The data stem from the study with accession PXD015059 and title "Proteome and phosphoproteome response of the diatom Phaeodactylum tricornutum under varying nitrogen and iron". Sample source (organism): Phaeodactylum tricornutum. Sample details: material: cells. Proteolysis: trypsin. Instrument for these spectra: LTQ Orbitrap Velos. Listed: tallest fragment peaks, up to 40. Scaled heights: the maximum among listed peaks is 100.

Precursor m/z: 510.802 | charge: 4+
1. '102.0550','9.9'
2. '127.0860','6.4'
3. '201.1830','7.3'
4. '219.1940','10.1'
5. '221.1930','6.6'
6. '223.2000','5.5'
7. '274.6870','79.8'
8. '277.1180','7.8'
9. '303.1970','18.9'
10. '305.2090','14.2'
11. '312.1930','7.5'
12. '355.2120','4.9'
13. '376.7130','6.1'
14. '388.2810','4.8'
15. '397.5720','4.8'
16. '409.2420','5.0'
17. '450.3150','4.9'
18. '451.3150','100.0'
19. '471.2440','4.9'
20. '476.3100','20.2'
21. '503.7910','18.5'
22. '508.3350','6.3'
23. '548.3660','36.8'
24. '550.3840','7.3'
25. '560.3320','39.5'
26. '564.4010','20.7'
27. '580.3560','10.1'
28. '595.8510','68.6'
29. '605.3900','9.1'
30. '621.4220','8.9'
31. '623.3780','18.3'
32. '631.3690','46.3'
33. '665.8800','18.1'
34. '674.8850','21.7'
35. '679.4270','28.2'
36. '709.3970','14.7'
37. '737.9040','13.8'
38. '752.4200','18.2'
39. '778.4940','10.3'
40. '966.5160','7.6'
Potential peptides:
- (itraq8)-VRPWYIAASSGPK(itraq8) (confidence 99%)
Share of listed intensity explained: 66%
Bonds covered: 8 of 12
Protein's organism: Phaeodactylum tricornutum
Measured neutral mass: 2039.179 Da
Residues whose order the peaks leave open: V1-Y5
Peak identities:
274.69  y2^2
303.20  y3^2
305.21  tag ion
451.32  y1
503.79  b5^2
548.37  y2
560.33  b6^2
595.85  b7^2
605.39  y3
631.37  b8^2
665.88  b9-18^2
674.89  b9^2
709.40  b10-18^2
737.90  b11-18^2